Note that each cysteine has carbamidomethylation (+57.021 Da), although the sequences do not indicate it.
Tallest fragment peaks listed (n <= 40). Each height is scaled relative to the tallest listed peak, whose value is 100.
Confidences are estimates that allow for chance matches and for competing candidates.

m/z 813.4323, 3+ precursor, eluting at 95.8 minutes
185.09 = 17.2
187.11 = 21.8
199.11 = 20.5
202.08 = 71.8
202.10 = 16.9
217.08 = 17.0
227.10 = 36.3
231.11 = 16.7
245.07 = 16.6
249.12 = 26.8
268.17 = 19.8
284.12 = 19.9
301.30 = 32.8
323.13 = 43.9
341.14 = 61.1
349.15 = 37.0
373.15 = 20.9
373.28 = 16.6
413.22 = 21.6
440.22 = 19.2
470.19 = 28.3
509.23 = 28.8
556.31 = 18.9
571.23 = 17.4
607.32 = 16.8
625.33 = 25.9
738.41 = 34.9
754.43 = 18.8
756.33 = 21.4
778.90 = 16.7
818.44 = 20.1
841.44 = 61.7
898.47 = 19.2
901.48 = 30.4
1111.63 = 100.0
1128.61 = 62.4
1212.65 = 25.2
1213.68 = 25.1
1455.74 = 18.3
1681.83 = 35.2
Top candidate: ESGVLVLREQTDAGRWAQVPAR
Estimated probability: 0.60
Precursor neutral mass: 2437.275 Da
Peak labels: 1111.63 is b10, 1212.65 is b11, 556.31 is b10 2+, 1455.74 is b14, 217.08 is b2

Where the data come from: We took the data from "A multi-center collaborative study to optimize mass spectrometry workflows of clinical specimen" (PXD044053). Sample origin: Homo sapiens. Proteolysis: trypsin. Peptides were fragmented with HCD.